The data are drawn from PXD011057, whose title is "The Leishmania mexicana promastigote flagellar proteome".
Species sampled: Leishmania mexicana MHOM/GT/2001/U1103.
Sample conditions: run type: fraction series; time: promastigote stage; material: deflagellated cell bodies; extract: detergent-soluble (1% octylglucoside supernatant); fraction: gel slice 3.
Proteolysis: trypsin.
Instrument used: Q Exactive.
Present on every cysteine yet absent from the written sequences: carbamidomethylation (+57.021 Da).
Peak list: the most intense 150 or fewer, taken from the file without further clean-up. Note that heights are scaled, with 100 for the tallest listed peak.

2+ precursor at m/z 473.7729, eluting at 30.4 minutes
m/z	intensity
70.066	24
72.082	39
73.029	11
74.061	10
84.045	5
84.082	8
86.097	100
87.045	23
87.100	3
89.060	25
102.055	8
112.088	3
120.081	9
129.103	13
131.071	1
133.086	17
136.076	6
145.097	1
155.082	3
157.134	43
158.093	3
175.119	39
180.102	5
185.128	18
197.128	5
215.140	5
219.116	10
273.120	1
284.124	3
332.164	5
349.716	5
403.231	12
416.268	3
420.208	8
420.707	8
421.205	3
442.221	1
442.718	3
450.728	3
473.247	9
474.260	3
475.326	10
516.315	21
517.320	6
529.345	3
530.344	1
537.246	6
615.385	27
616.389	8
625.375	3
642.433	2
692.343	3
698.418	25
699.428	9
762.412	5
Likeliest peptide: ALM(+15.99)VILDR, probability 99%
Modified residues: oxidation on M3
Chemical formula: C41H75N11O12S
Calculated monoisotopic mass: 945.5317 Da
Precursor mass error: -0.5 ppm
Explained intensity: 58%
Backbone bonds with an ion: 5 of 7
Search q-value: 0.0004
Protein match: Paraquat-inducible protein A (LMXM_26_2590, E9AYP0)
Observed mass: 945.531 Da
Residues the ladder does not order: A1-L2, L6-D7
Fragment annotation: V immonium 72.082; L/I immonium 86.097; L/I immonium iso1 87.100; R-NH3 immonium 112.088; a2 157.134; y1-NH3 158.093; y1 175.119; b2 185.128; y2-NH3 273.120; b3 332.164; y3 403.231; y4 516.315; y4 iso1 517.320; y5 615.385; y5 iso1 616.389; y6-CH4SO 698.418; y6-CH4SO iso1 699.428; y6 762.412